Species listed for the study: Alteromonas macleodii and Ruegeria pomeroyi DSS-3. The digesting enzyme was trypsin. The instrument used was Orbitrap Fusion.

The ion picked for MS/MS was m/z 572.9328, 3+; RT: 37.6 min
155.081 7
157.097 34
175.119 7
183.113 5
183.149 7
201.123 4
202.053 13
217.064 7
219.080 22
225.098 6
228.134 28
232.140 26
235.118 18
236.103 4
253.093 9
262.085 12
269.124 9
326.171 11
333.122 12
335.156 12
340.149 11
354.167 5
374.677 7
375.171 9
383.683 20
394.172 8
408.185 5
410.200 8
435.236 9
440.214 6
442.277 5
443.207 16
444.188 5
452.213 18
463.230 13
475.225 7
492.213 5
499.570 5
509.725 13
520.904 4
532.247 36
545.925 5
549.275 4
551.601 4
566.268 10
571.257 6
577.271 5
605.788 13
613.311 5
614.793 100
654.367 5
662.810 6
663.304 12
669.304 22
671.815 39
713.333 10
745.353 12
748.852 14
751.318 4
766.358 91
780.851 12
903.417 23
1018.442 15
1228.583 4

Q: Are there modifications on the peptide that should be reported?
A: Yes, specifically oxidation on M4.

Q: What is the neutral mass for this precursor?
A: From (m/z − 1.00728) × 3 we get 1715.777 Da.

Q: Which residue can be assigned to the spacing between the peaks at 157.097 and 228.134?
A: Delta = 71.037; match: alanine (A) (residue mass 71.037).

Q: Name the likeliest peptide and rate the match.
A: GVAM[Oxidation]NPIDHPHGGGEGR (secure, 99%)

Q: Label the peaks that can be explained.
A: 157.097: b2, 175.119: y1, 219.080: AM[Oxidation] internal, 225.098: DH-CO internal, 228.134: b3, 232.140: y2, 235.118: HP internal, 253.093: DH internal, 262.085: M[Oxidation]N internal, 326.171: PID internal, 333.122: AM[Oxidation]N internal, 335.156: y7^2, 374.677: y8-H2O^2, 375.171: b4, 383.683: y8^2, 440.214: NPID internal, 443.207: y9-H2O^2, 452.213: y9^2, 463.230: PIDH internal, 475.225: y5, 509.725: y10^2, 520.904: y15^3, 532.247: y6, 551.601: precursor-CH4SO^3, 566.268: y11^2, 605.788: y12-H2O^2, 614.793: y12^2, 662.810: y13-H2O^2, 663.304: y13-NH3^2, 669.304: y7, 671.815: y13^2, 748.852: y15-CH4SO^2, 766.358: y8, 780.851: y15^2, 903.417: y9, 1018.442: y10, 1228.583: y12